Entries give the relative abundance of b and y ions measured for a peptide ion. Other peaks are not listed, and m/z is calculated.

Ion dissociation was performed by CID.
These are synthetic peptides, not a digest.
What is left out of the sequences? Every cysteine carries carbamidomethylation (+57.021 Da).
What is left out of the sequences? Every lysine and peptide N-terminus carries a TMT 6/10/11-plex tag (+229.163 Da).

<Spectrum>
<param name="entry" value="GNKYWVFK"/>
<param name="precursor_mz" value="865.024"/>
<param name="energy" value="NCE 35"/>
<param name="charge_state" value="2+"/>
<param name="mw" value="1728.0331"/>
<mz_array>1206.703 523.344 808.492 1107.635 758.492 921.556 1353.772 376.276 622.413 971.555 603.855 677.390 721.932 554.321 664.910 461.282 1328.813 1442.856 401.235 287.192</mz_array>
<intensity_array>999 949 739 729 639 569 559 509 509 480 350 280 250 230 160 90 70 70 60 20</intensity_array>
<assignment>"b6" "y2" "y4" "b5" "b3" "b4" "b7" "y1" "y3" "y5" "b6^2" "b7^2" "y7^2" "b5^2" "y6^2" "b4^2" "y6" "y7" "b2" "b1"</assignment>
</Spectrum>

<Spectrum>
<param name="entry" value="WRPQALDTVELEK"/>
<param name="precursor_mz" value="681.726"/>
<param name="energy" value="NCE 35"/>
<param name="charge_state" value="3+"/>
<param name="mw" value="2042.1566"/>
<mz_array>548.809 713.388 947.561 618.402 747.445 648.867 505.318 376.276 769.930 834.451 599.333 846.513 491.295 434.753 572.351 669.403 1062.588 1096.610 1197.658 1296.726 286.679 416.250 981.583</mz_array>
<intensity_array>999 460 290 240 210 200 180 160 160 130 110 50 30 20 20 20 20 20 20 20 10 10 10</intensity_array>
<assignment>"b7^2" "b10^2" "y6" "y3" "y4" "b9^2" "y2" "y1" "b11^2" "b12^2" "b8^2" "y5" "b6^2" "b5^2" "b2" "b3" "y7" "b7" "b8" "b9" "b2^2" "b1" "b6"</assignment>
</Spectrum>

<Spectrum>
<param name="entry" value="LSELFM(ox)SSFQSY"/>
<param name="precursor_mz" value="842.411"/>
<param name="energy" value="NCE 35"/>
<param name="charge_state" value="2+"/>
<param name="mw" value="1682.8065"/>
<mz_array>1287.649 966.517 1140.581 819.481 672.413 1053.549 718.304 1012.408 865.340 1415.708 559.329 397.172 544.240 631.272 1125.492 1341.567 269.113 343.254 430.286</mz_array>
<intensity_array>999 959 879 719 599 519 400 400 360 360 280 240 240 200 160 120 80 80 40</intensity_array>
<assignment>"b9" "b6" "b8" "b5" "b4" "b7" "y6" "y8" "y7" "b10" "b3" "y3" "y4" "y5" "y9" "y11" "y2" "b1" "b2"</assignment>
</Spectrum>

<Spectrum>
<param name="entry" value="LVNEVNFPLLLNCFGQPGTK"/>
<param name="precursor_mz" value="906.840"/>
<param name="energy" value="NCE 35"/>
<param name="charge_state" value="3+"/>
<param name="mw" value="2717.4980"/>
<mz_array>631.398 1045.588 816.478 376.276 784.477 1481.893 675.856 759.456 1368.809 343.254 1255.725 837.466 898.520 685.408 1237.620 442.323 619.313 963.546 1123.577 1142.641 477.323 562.292 732.398 788.940 968.022 534.345 556.366 1082.077 1139.099 1188.633 1595.936 1017.556 1350.704 911.000</mz_array>
<intensity_array>999 483 449 202 146 135 112 112 112 101 101 90 90 67 67 56 56 56 56 56 45 45 45 45 45 34 34 34 34 34 34 22 22 11</intensity_array>
<assignment>"y4" "b7" "y6" "y1" "b5" "b11" "y10^2" "y5" "b10" "b1" "b9" "y13^2" "b6" "b4" "y9" "b2" "y9^2" "y7" "y8" "b8" "y2" "y8^2" "y11^2" "y12^2" "y15^2" "y3" "b3" "y17^2" "y18^2" "y19^2" "b12" "y16^2" "y10" "y14^2"</assignment>
</Spectrum>

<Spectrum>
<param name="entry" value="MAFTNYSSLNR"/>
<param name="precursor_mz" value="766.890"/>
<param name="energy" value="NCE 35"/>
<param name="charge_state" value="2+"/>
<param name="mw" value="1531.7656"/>
<mz_array>1172.569 1101.532 794.407 954.464 361.211 432.248 579.316 957.470 1358.661 853.416 1044.502 680.364 739.373 1131.534 576.310 551.270 1244.618 489.278 402.246 289.162 586.788</mz_array>
<intensity_array>999 699 659 649 599 589 519 390 310 300 300 280 250 220 180 150 130 100 40 30 10</intensity_array>
<assignment>"y10" "y9" "b5" "y8" "b1" "b2" "b3" "b6" "b10" "y7" "b7" "b4" "y6" "b8" "y5" "y9^2" "b9" "y4" "y3" "y2" "y10^2"</assignment>
</Spectrum>

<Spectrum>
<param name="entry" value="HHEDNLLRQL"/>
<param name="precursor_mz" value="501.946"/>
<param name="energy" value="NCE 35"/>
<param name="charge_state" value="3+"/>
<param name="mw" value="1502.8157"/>
<mz_array>431.704 374.682 529.346 317.169 367.229 488.246 569.304 756.473 871.500 416.262 252.648 642.430 686.868 622.839 544.788 1000.542 504.288 436.253 633.331 748.358 260.160 378.740 862.401</mz_array>
<intensity_array>999 987 717 705 705 458 435 435 411 388 329 270 247 212 94 94 82 47 35 35 24 12 12</intensity_array>
<assignment>"b5^2" "b4^2" "y4" "b3^2" "b1" "b6^2" "y9^2" "y6" "y7" "y3" "b2^2" "y5" "b9^2" "b8^2" "b7^2" "y8" "b2" "y7^2" "b3" "b4" "y2" "y6^2" "b5"</assignment>
</Spectrum>

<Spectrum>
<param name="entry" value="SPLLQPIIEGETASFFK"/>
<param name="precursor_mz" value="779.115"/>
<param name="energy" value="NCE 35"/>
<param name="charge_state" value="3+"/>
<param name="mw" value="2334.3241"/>
<mz_array>523.344 768.482 757.445 376.276 670.413 1091.703 640.423 978.619 828.482 527.339 929.529 1220.745 317.202 735.906 1115.593 679.364 1010.072 1406.809</mz_array>
<intensity_array>999 434 348 293 261 174 141 119 87 54 43 43 33 22 22 11 11 11</intensity_array>
<assignment>"y2" "b5" "y4" "y1" "y3" "b8" "b4" "b7" "y5" "b3" "y6" "b9" "b1" "y11^2" "y8" "y10^2" "y16^2" "b11"</assignment>
</Spectrum>

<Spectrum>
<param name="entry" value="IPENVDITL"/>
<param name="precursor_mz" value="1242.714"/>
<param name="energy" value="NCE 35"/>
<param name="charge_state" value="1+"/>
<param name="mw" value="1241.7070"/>
<mz_array>897.488 1111.620 1010.572 900.467 782.461 683.393 569.350 440.307</mz_array>
<intensity_array>999 659 519 320 140 110 90 50</intensity_array>
<assignment>"b6" "b8" "b7" "y8" "b5" "b4" "b3" "b2"</assignment>
</Spectrum>

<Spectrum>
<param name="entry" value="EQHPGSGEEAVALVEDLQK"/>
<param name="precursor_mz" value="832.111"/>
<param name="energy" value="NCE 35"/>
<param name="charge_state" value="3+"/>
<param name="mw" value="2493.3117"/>
<mz_array>767.889 711.347 1060.029 996.000 939.458 657.895 817.423 861.488 675.828 881.944 504.334 960.556 626.294 732.445 376.276 617.418 1144.677 624.330 1073.640 936.002 590.775 487.271 815.448 1068.560 1350.649 359.213 526.254 786.938 1004.531 1051.501 1180.543 1251.580 431.248 622.377 1243.746</mz_array>
<intensity_array>999 782 760 576 554 543 532 467 434 369 271 271 261 261 206 174 130 109 109 98 87 76 76 33 33 22 22 22 22 22 22 22 11 11 11</intensity_array>
<assignment>"b13^2" "b12^2" "b18^2" "b17^2" "b16^2" "y10^2" "b14^2" "y5" "b11^2" "b15^2" "y2" "y6" "b10^2" "y4" "y1" "y3" "y8" "b3" "y7" "y16^2" "b9^2" "b2" "y13^2" "y18^2" "b11" "b1" "b8^2" "y12^2" "y17^2" "b8" "b9" "b10" "y5^2" "y9^2" "y9"</assignment>
</Spectrum>

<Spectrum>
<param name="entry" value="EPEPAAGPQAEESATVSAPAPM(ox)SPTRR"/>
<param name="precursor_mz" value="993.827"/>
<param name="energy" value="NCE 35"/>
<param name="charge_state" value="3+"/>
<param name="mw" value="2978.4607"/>
<mz_array>1311.135 359.213 1198.087 585.308 824.435 331.220 753.398 772.896 837.417 1078.524 1306.648 1403.182</mz_array>
<intensity_array>999 285 285 214 143 71 71 71 71 71 71 71</intensity_array>
<assignment>"y26^2" "b1" "y24^2" "b3" "b6" "y2" "b5" "y15^2" "y16^2" "y21^2" "b11" "b26^2"</assignment>
</Spectrum>

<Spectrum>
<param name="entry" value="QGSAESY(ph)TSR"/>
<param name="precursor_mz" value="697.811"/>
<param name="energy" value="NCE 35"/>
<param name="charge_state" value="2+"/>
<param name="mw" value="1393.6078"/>
<mz_array>1037.394 358.229 519.200 573.319 502.282 1220.503 893.340 702.362 980.372 606.228 415.250 789.394 1133.471 1032.424 262.151 363.199 693.260 822.303 447.174 490.690 411.655 347.134</mz_array>
<intensity_array>999 699 639 609 539 470 440 420 350 290 280 280 170 160 150 150 130 120 80 50 30 10</intensity_array>
<assignment>"y9" "b1" "y9^2" "b4" "b3" "b9" "y7" "b5" "y8" "y4" "b2" "b6" "b8" "b7" "y2" "y3" "y5" "y6" "y7^2" "y8^2" "y6^2" "y5^2"</assignment>
</Spectrum>

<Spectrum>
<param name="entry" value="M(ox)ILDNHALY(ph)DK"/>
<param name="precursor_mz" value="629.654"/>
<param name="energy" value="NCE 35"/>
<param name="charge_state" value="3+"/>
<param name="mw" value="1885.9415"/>
<mz_array>603.374 585.281 520.773 847.416 485.255 734.332 376.276 918.453 718.401 528.260 577.315 491.303 756.344 459.730 699.337 832.444 377.206 642.795 424.212 490.290 969.503 367.670 755.879 1040.540</mz_array>
<intensity_array>999 959 849 849 649 609 589 589 500 340 330 270 270 200 200 200 130 90 70 70 70 40 40 20</intensity_array>
<assignment>"b3" "y7^2" "b7^2" "y4" "b6^2" "y3" "y1" "y5" "b4" "y6^2" "b8^2" "y2" "b10^2" "y5^2" "y9^2" "b5" "b1" "y8^2" "y4^2" "b2" "b6" "y3^2" "y10^2" "b7"</assignment>
</Spectrum>

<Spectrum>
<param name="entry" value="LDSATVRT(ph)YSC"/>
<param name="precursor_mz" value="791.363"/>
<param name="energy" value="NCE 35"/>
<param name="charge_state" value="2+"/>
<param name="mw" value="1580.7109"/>
<mz_array>458.281 610.158 1124.444 766.259 717.398 486.787 577.294 816.466 616.350 702.342 343.254 545.313 658.826 966.375 865.327 972.568 429.144 519.210 1239.471 1037.412 620.239 1153.582 266.081 562.726 433.167 483.691 1316.645</mz_array>
<intensity_array>999 609 490 310 290 270 240 180 160 150 120 100 100 100 90 90 80 70 70 60 50 40 30 20 10 10 10</intensity_array>
<assignment>"b2" "y4" "y9" "y5" "b5" "b7^2" "b8^2" "b6" "b4" "b10^2" "b1" "b3" "b9^2" "y7" "y6" "b7" "y3" "y8^2" "y10" "y8" "y10^2" "b8" "y2" "y9^2" "y6^2" "y7^2" "b9"</assignment>
</Spectrum>

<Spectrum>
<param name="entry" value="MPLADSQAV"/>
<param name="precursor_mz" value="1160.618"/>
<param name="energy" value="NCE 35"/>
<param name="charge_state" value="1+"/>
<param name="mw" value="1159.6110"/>
<mz_array>757.412 1043.539 972.502 800.415 844.444 642.385 571.348 361.211 458.263</mz_array>
<intensity_array>999 669 559 450 180 160 130 120 30</intensity_array>
<assignment>"b5" "b8" "b7" "y8" "b6" "b4" "b3" "b1" "b2"</assignment>
</Spectrum>